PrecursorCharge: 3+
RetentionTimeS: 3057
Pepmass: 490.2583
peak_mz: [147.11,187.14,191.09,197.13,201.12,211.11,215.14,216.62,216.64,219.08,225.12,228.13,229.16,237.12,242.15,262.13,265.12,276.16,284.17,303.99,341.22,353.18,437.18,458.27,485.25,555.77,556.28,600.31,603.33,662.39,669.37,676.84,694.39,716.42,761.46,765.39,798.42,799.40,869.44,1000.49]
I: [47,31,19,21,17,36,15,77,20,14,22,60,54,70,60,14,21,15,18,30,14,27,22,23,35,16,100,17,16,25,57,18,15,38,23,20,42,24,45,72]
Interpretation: VQLQMAELANSHK [0.99]
Theoretical neutral mass: 1467.7504 Da | Share of listed intensity explained: 49% | Backbone bonds with an ion: 10 of 12 | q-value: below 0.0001 | Protein match: Rab GTPase-binding effector protein 2 (RABEP2, A4FUG8)
Ion assignments:
556.28,y(5)
1000.49,y(9)
228.13,b(2)
242.15,int QL
669.37,y(6)
147.11,y(1)
869.44,y(8)
798.42,y(7)
211.11,b(2)-17
485.25,y(4)
284.17,y(2)
676.84,y(12)-17^2
600.31,b(5)
555.77,y(10)-18^2
341.22,b(3)

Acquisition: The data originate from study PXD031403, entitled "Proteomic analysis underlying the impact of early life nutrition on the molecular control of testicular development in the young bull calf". Derived from Bos taurus. Conditions of this sample: material: testes parenchyma. Protein digestion was performed with trypsin. The spectra come from Q Exactive, and fragmentation was by HCD.